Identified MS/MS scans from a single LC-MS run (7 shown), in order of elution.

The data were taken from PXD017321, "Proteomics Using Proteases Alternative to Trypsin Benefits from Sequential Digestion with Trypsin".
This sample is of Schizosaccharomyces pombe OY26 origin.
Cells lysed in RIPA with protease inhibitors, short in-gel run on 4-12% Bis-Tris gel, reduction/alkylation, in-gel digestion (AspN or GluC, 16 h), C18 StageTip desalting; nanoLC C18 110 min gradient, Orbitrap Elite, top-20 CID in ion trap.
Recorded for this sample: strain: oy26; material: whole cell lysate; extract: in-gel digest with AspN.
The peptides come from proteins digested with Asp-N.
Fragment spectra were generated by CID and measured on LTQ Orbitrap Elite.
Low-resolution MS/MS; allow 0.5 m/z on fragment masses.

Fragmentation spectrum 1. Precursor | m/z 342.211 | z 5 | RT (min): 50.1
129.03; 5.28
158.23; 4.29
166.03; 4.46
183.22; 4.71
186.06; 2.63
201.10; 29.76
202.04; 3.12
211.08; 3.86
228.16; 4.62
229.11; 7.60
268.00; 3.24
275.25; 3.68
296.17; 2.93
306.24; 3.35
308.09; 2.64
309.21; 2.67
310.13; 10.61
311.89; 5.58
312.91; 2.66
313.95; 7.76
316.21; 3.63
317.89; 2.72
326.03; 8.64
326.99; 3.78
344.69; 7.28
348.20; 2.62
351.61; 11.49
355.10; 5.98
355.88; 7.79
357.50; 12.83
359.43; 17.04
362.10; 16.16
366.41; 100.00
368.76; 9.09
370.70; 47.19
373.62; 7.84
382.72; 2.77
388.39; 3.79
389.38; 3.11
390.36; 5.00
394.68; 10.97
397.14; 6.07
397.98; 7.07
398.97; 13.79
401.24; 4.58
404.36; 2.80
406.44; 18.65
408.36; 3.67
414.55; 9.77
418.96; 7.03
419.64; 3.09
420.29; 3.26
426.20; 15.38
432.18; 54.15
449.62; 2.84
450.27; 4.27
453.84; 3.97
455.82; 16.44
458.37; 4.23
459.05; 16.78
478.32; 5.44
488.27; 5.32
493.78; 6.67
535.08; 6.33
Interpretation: DLNAPKIQRPSVIKK
ID confidence: 99%
Assignments:
- a2, 201.10
- b2, 229.11
- y2, 275.25
- y3, 388.39
- y7++, 414.55
- y11+++, 432.18
- y12+++, 455.82

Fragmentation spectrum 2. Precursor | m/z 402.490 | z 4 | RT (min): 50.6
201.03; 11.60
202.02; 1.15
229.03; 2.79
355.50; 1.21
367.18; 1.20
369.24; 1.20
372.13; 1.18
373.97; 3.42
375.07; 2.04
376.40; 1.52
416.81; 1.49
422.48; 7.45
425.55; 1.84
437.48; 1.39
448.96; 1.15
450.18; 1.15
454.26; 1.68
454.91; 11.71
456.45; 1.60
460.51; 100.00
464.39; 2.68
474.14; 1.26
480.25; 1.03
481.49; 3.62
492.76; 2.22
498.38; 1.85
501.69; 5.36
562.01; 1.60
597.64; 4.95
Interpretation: DINAAITKRNHKLL
ID confidence: 99%
Assignments:
- a2, 201.03
- b2, 229.03
- y11+++, 422.48
- y7++, 454.91
- y12+++, 460.51
- y10++, 597.64

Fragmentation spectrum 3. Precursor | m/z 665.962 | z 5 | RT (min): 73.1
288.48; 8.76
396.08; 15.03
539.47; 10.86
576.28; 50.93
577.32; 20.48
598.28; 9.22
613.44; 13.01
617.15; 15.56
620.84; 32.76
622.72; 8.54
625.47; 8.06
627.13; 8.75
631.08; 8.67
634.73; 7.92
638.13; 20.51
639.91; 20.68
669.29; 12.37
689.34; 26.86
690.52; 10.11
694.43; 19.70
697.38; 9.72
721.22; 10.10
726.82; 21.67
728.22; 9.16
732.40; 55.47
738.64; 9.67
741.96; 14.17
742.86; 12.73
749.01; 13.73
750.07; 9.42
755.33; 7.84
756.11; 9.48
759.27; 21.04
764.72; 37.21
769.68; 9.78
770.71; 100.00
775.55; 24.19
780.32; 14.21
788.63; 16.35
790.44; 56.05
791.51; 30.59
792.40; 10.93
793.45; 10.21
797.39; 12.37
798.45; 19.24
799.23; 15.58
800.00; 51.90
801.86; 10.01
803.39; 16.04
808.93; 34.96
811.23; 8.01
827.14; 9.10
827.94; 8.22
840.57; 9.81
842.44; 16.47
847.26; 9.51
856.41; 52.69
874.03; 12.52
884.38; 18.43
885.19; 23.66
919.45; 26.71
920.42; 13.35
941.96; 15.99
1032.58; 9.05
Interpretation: DIPAVNRRTSIIC[Carbamidomethyl]TIGPKSNNVETLC[Carbamidomethyl]KLR
ID confidence: 99%
Assignments:
- y4, 576.28
- y4 isotope, 577.32
- y5, 689.34
- y5 isotope, 690.52
- b20+++, 732.40
- b13++, 749.01
- y6, 790.44
- y6 isotope, 791.51
- b15++, 856.41
- b16++, 884.38
- y7, 919.45
- y7 isotope, 920.42

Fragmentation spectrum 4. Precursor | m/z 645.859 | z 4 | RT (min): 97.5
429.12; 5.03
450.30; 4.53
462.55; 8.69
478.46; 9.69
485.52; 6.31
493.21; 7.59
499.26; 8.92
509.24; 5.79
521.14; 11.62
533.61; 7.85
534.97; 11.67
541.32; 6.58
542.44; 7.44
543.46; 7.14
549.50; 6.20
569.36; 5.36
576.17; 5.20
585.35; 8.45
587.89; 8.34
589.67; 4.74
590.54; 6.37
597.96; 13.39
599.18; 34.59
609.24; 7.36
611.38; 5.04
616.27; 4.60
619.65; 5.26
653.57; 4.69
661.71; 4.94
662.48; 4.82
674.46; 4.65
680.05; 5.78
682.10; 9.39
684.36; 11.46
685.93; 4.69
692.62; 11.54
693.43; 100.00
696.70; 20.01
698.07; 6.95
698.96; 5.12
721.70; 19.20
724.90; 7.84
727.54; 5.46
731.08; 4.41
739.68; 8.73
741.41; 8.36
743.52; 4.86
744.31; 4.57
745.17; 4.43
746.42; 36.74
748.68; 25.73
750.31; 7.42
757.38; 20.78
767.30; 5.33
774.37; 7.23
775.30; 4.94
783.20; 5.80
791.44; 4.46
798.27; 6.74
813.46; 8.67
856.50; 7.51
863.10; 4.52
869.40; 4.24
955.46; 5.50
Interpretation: DRKIDIDVLQPLASFGATAHKIAT
ID confidence: 99%
Assignments:
- y14+++, 462.55
- b8++, 478.46
- b9++, 534.97
- y5, 569.36
- y12++, 587.89
- b10++, 599.18
- b13++, 739.68
- y7 or b6, 741.41
- y15++, 757.38
- y16++, 813.46
- y9, 869.40
- b8, 955.46

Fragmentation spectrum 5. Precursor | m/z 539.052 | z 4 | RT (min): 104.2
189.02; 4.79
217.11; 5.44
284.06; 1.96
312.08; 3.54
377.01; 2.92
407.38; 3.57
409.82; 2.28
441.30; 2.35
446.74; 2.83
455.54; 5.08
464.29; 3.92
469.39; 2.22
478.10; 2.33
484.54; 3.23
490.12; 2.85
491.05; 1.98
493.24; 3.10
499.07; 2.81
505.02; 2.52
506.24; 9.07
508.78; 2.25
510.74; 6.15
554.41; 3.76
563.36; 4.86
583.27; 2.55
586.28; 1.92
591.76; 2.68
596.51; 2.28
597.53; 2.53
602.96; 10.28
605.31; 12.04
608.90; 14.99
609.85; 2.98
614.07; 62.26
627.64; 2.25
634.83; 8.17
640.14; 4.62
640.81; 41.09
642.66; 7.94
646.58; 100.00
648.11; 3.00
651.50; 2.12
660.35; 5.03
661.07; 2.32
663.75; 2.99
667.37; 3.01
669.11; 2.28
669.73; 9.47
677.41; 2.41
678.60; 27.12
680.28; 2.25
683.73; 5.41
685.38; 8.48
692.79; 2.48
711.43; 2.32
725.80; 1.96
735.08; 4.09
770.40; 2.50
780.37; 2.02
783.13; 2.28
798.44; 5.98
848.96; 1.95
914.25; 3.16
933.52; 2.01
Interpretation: DTIKLNLETNKIESFIKF
ID confidence: 99%
Assignments:
- b2, 217.11
- y3, 407.38
- b4-NH3, 441.30
- y10-NH3++ or y10-H2O++, 605.31
- y15+++, 608.90
- y10++, 614.07
- y16+++, 646.58
- b6-H2O, 667.37
- y11-H2O++ or y11-NH3++, 669.73
- y11++, 678.60
- b6, 685.38
- y12++, 735.08
- y6, 770.40
- b7, 798.44

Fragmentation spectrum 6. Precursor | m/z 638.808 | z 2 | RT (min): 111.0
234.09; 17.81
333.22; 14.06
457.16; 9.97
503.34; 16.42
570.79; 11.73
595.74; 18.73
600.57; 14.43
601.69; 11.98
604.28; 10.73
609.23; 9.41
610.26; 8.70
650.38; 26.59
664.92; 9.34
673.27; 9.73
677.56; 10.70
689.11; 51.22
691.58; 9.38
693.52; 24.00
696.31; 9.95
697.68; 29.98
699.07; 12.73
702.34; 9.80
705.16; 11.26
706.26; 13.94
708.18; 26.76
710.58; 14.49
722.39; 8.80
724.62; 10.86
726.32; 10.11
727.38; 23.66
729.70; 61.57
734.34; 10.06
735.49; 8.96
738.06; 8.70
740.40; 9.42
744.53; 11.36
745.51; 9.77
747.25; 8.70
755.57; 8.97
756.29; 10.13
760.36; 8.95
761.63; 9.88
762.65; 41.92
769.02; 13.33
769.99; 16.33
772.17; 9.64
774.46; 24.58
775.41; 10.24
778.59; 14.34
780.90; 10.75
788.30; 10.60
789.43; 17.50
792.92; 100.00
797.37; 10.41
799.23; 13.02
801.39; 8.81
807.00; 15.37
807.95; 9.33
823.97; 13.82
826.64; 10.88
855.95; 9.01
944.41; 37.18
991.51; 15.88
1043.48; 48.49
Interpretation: DVAPDEFGIVSQ
ID confidence: 90%
Assignments:
- y2, 234.09
- y3, 333.22
- y5, 503.34
- b6-H2O, 609.23
- y6, 650.38
- b7-H2O, 756.29
- b9, 944.41
- y9, 991.51
- b10, 1043.48

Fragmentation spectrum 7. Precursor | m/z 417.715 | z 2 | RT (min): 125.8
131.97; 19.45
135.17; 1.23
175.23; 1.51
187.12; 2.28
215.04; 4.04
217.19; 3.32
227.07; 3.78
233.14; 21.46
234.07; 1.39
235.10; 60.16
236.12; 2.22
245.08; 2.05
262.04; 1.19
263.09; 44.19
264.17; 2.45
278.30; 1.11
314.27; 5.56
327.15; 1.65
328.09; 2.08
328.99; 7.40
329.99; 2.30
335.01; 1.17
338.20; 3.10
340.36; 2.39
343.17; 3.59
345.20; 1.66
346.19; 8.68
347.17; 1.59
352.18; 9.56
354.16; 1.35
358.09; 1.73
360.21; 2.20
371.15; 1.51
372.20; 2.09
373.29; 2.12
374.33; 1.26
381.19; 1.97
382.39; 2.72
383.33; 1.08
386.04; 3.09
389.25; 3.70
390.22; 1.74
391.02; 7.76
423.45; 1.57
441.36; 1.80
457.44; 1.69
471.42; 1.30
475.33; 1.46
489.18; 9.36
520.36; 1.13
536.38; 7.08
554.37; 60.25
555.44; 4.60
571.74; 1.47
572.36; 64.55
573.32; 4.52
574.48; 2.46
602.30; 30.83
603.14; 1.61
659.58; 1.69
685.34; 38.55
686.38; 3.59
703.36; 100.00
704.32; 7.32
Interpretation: DFPELTI
ID confidence: 99%
Assignments:
- y1, 131.97
- y2-H2O, 215.04
- y2, 233.14
- a2, 235.10
- b2-H2O, 245.08
- b2, 263.09
- y3, 346.19
- b3, 360.21
- b4, 489.18
- y5, 572.36
- y5 isotope, 573.32
- b5, 602.30
- b5 isotope, 603.14
- b6-H2O, 685.34
- b6-H2O isotope, 686.38
- b6, 703.36
- b6 isotope, 704.32